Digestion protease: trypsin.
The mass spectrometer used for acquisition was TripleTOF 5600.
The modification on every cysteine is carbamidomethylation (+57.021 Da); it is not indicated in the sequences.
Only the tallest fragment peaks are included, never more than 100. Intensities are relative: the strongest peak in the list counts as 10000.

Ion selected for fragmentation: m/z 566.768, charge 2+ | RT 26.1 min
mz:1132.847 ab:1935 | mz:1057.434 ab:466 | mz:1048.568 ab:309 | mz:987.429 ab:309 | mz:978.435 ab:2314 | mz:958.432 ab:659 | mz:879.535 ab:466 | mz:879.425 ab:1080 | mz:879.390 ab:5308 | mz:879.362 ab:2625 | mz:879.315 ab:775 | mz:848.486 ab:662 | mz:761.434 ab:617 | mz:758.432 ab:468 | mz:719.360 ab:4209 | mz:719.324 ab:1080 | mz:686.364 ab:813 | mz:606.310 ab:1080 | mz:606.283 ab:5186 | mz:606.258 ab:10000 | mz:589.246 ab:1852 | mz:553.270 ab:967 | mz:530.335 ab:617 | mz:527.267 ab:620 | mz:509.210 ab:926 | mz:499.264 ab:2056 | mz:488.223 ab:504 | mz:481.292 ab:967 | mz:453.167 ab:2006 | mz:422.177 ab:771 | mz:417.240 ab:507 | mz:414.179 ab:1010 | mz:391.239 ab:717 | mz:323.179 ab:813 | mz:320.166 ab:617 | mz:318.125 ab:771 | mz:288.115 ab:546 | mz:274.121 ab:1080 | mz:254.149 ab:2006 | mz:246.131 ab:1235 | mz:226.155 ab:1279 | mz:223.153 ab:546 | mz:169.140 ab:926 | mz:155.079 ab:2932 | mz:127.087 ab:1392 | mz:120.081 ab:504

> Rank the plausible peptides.
  GPVCLPSSCR	99%

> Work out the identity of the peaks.
422.177 -> y3 +SCR, 509.210 -> y4 +S, 606.258 -> y5 +P, 719.360 -> y6 +L, 879.390 -> y7 +C, 978.435 -> y8 +V, 155.079 -> b2 +GP, 254.149 -> b3 +V, 414.179 -> b4 +C, 527.267 -> b5 +L, 318.125 -> y2-17, 589.246 -> y5-17, 606.310 -> b6-18, 127.087 -> a2, 226.155 -> a3, 499.264 -> a5, 274.121 -> int. CL

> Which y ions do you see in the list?
y3, y4, y5, y6, y7 and y8.

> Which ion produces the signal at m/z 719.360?
What appears at m/z 719.360 is y6, namely the last 6 residues (LPSSCR), charge 1+.

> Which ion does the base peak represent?
m/z: 606.258 | Ion: y5 | Description: the last 5 residues (PSSCR), charge 1+

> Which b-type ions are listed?
b2, b3, b4 and b5.